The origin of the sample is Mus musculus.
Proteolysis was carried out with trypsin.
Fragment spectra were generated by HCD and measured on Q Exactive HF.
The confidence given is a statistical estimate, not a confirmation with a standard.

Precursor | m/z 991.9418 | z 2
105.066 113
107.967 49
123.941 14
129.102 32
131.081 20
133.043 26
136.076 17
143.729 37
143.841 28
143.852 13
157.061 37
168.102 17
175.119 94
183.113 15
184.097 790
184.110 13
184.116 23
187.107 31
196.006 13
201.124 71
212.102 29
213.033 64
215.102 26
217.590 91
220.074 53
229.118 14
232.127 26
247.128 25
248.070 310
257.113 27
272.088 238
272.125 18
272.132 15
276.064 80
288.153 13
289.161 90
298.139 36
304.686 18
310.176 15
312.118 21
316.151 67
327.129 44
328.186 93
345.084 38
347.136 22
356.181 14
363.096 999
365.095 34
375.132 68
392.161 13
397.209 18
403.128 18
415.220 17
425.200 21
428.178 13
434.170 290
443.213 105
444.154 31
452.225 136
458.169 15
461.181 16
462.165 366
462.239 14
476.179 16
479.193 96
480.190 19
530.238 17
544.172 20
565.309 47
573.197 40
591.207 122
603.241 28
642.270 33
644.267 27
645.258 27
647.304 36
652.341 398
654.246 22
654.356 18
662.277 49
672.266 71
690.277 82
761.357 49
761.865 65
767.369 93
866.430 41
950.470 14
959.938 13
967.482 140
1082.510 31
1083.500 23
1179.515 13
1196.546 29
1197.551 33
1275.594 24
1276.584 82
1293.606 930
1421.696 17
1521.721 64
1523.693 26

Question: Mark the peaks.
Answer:
y1 +R: 175.12
y2 +N: 289.16
y3 +Y: 452.23
y4 +L: 565.31
y5 +S: 652.34
y6 +D: 767.37
y7 +V: 866.43
y8 +T: 967.48
y9 +D: 1082.51
y10 +N: 1196.55
y11 +P: 1293.61
y11^2: 647.30
y12 +K[Succinyl]: 1521.72
y12^2: 761.36
b2 +SC[Carbamidomethyl]: 248.07
b3 +D: 363.10
b4 +V: 462.17
b5 +K[Succinyl]: 690.28
y2-NH3: 272.13
y11-H2O: 1275.59
y11-NH3: 1276.58
b3-H2O: 345.08
b4-H2O: 444.15
b5-H2O: 672.27
a2: 220.07
a4: 434.17
a5: 662.28
int TV-H2O: 183.11
int DV-CO: 187.11
int TV: 201.12
int PN: 212.10
int DV: 215.10
int C[Carbamidomethyl]D: 276.06
int DTV-H2O: 298.14
int DTV: 316.15
int PND: 327.13
int VK[Succinyl]: 328.19
int C[Carbamidomethyl]DV: 375.13
int VDSL: 415.22
int PNDT: 428.18
int DVK[Succinyl]: 443.21
int C[Carbamidomethyl]DVK[Succinyl]: 603.24
int PNDTVD: 642.27
Imm-C(cam): 133.04
Imm-Y: 136.08
y12^2+i: 761.87
y10+i: 1197.55

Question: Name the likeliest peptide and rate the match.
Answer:
* SC[Carbamidomethyl]DVK[Succinyl]PNDTVDSLYNR	99%

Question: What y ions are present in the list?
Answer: y1, y2, y3, y4, y5, y6, y7, y8, y9, y10, y11 and y12.

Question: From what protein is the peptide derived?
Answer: Mitochondrial 10-formyltetrahydrofolate dehydrogenase (Aldh1l2, Q8K009), residues 173 to 188.